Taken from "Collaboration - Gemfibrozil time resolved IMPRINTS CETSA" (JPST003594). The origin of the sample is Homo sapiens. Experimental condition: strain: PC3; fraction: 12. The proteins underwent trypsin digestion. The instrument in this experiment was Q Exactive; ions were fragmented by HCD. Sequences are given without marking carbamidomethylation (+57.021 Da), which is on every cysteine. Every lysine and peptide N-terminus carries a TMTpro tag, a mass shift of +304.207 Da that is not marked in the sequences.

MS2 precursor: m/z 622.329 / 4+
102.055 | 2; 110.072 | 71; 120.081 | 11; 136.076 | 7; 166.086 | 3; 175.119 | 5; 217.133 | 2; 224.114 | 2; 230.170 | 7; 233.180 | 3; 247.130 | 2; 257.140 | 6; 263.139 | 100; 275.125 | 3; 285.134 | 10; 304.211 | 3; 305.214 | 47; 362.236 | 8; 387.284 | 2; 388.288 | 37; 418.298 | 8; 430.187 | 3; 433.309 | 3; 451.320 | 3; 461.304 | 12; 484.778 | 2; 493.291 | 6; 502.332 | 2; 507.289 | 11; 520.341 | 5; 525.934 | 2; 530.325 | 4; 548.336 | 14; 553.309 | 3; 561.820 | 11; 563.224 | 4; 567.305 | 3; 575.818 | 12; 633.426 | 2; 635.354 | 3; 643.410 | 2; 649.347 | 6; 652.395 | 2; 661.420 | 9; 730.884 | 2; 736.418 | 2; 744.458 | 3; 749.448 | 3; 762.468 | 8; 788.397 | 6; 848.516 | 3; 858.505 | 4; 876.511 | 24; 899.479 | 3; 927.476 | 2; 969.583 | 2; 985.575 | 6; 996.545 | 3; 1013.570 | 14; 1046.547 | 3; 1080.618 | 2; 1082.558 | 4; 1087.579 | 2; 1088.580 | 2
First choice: GVSLTNHHFYDESKPF
Match confidence: 99%
Formula: C102[13C]14H170N24[15N]4O32
Backbone bonds with an ion: 13 of 15
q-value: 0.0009
Protein match: Glucosidase 2 subunit beta (PRKCSH, P14314)
Location: 22-37
Specificity: one end was not made by the enzyme
Interpreted peaks: imm(E) at 102.06, imm(H) at 110.07, imm(F) at 120.08, imm(Y) at 136.08, y1 at 166.09, internal-HH-CO at 247.13, internal-HF-CO at 257.14, y2 at 263.14, internal-HH at 275.13, internal-HF at 285.13, cleaved tag at 305.21, b1 at 362.24, a2 at 433.31, b2 at 461.30, b7(2+) at 507.29, a3 at 520.34, b11(3+) at 525.93, b3-H2O at 530.33, b3 at 548.34, internal-HFYD at 563.22, b8-NH3(2+) at 567.31, b8(2+) at 575.82, a4 at 633.43, b4-H2O at 643.41, b9(2+) at 649.35, b4 at 661.42, b10(2+) at 730.88, b5-H2O at 744.46, b5 at 762.47, b11(2+) at 788.40, a6 at 848.52, b6-H2O at 858.51, b6 at 876.51, a7 at 985.58, b7-NH3 at 996.55, b7 at 1013.57